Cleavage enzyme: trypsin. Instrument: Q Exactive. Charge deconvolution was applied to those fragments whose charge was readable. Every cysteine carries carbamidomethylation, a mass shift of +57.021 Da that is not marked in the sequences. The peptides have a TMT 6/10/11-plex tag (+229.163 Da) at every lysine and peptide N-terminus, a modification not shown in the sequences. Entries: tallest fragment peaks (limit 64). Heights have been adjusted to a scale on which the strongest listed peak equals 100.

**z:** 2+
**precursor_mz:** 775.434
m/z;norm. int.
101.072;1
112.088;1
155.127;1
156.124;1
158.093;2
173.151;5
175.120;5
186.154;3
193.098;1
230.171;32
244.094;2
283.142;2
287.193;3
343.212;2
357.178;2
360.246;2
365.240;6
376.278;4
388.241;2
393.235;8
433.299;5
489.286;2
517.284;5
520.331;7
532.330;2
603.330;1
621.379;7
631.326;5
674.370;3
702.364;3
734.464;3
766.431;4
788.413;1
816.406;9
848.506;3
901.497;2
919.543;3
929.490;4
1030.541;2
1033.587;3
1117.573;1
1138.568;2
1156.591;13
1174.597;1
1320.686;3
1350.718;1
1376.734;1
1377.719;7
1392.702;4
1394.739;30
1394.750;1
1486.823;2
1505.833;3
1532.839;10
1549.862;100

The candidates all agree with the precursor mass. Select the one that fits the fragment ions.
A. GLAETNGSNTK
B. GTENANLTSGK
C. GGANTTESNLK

B, that is, GTENANLTSGK.

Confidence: confident
What each peak is: 376.278: y1 +K, 433.299: y2 +G, 520.331: y3 +S, 621.379: y4 +T, 734.464: y5 +L, 848.506: y6 +N, 919.543: y7 +A, 1033.587: y8 +N, 287.193: b1 +G, 388.241: b2 +T, 517.284: b3 +E, 631.326: b4 +N, 702.364: b5 +A, 816.406: b6 +N, 929.490: b7 +L, 1030.541: b8 +T, 1117.573: b9 +S, 1174.597: b10 +G, 1156.591: b10-H2O, 360.246: a2, 489.286: a3, 603.330: a4, 674.370: a5, 788.413: a6, 901.497: a7, 766.431: parent-H2O(2+), 1549.862: parent, 230.171: whole tag